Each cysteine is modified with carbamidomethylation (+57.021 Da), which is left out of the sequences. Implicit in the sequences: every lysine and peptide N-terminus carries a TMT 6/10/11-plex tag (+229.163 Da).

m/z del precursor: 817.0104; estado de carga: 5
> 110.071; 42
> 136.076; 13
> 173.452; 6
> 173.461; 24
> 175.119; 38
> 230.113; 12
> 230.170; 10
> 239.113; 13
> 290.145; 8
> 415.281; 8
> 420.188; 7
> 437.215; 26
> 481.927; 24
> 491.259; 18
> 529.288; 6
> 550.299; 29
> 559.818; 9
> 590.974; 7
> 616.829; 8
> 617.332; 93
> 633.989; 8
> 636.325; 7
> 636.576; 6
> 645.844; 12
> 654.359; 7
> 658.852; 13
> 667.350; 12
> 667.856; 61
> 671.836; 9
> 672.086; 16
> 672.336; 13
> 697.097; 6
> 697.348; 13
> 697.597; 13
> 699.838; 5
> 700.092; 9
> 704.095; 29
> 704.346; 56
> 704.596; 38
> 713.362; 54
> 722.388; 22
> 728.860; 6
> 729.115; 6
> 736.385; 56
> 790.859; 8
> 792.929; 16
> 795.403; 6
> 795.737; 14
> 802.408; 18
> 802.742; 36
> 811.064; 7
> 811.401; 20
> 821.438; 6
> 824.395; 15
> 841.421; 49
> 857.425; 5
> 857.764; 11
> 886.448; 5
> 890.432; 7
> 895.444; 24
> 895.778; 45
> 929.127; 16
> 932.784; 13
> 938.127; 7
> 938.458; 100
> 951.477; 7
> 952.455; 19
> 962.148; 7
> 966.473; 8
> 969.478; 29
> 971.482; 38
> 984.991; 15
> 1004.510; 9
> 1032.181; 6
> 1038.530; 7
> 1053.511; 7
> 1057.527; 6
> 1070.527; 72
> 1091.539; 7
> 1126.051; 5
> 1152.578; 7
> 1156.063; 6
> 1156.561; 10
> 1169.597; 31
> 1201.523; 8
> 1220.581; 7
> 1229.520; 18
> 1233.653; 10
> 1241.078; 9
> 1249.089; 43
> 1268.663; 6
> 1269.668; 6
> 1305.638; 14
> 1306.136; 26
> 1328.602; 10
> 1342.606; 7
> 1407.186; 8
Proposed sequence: LKECEDTHLGEEVDRNWNEVVTQQYLFDR
Posterior probability: 0.99
Theoretical neutral mass: 4080.0053 Da
Precursor error: +2.5 ppm
From protein: Nardilysin (NRDC, O43847)
Position in protein: 1024-1052
Observed mass: 4080.016 Da
Order taken from the database: L1-E3, C4-E5, V13-D14, R15-N16
Ion assignments: 110.07: immonium H | 136.08: immonium Y | 175.12: y1 | 230.11: int TQ | 230.17: intact tag | 239.11: int TH | 290.15: y2 | 415.28: b3++ | 420.19: y3-NH3 | 437.22: y3 | 491.26: b8+++ | 550.30: y4 | 559.82: b5++ | 590.97: b11+++ | 617.33: b6++ | 633.99: b12+++ | 658.85: b7-H2O++ | 667.86: b7++ | 713.36: y5 | 736.39: b8++ | 792.93: b9++ | 795.40: b16+++ | 795.74: b16+++ M+1 | 821.44: b10++ | 824.40: y6-NH3 | 841.42: y6 | 857.43: b17+++ | 857.76: b17+++ M+1 | 895.44: b18+++ | 895.78: b18+++ M+1 | 938.46: b19+++ | 951.48: y7-H2O | 952.46: y7-NH3 | 969.48: y7 | 971.48: b20+++ | 1004.51: b21+++ | 1057.53: b14++ | 1070.53: y8 | 1091.54: y17++ | 1152.58: y9-NH3 | 1156.06: y18++ | 1156.56: y18++ M+1 | 1169.60: y9 | 1220.58: y19++ | 1233.65: b6 | 1249.09: y20++ | 1268.66: y10 | 1269.67: y10 M+1 | 1305.64: y21++ | 1306.14: y21++ M+1 | 1407.19: b19++

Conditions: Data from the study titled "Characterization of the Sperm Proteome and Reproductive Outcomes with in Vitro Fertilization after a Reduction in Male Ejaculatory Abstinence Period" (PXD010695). Source organism: Homo sapiens. Recorded for this sample: material: sperm from semen; clinical group: normal. The protein sample was treated with trypsin for digestion. Spectra were recorded on Orbitrap Fusion using HCD fragmentation.